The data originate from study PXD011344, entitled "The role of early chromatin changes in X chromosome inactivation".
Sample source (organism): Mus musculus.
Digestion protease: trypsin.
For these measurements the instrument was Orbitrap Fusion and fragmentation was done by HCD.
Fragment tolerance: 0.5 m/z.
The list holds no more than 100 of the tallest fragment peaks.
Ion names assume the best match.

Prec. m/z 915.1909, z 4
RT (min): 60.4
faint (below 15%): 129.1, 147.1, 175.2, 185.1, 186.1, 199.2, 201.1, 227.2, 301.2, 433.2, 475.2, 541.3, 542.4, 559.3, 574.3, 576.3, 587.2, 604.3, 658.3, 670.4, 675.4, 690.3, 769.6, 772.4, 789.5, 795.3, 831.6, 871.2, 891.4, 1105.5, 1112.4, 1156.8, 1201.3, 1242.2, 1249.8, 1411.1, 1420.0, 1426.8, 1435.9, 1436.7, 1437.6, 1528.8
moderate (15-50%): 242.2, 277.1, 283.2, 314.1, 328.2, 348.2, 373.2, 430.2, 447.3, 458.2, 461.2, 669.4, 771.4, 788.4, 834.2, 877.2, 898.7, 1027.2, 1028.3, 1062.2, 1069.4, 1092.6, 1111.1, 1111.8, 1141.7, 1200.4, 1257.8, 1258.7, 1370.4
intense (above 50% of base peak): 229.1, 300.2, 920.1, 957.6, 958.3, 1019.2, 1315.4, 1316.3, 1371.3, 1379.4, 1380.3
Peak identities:
1315.4: y22++
957.6: y24+++
920.1: y23+++
1379.4: y23++
1019.2: y26+++
229.1: b3
1111.1: y28+++
328.2: b4
1200.4: y20++
1257.8: y21++
1062.2: y27+++
877.2: y22+++
373.2: y3
669.4: y6
898.7: y15++
834.2: y14++
788.4: b8
771.4: b8-NH3 or y19+++
458.2: b5-NH3
1156.8: y19++
1435.9: y24++
475.2: b5
675.4: b7
789.5: b8 M+1
658.3: b7-NH3
201.1: a3
769.6: y13++
604.3: b6
129.1: y1-H2O
576.3: a6
670.4: y6 M+1
587.2: b6-NH3
147.1: y1
1426.8: y24-H2O++
Peptide: GGNVFEALIQDDSEEEEEEEENRVLKPAKPEK
Reliability: 99%
Formula: C155H245N41O61; Share of listed intensity explained: 51%; Bonds covered: 17 of 31; Protein match: ATP-binding cassette sub-family F member 1 (Abcf1, Q6P542); Order not shown by the fragments: G1-N3, E20-K26, P27-K29, P30-E31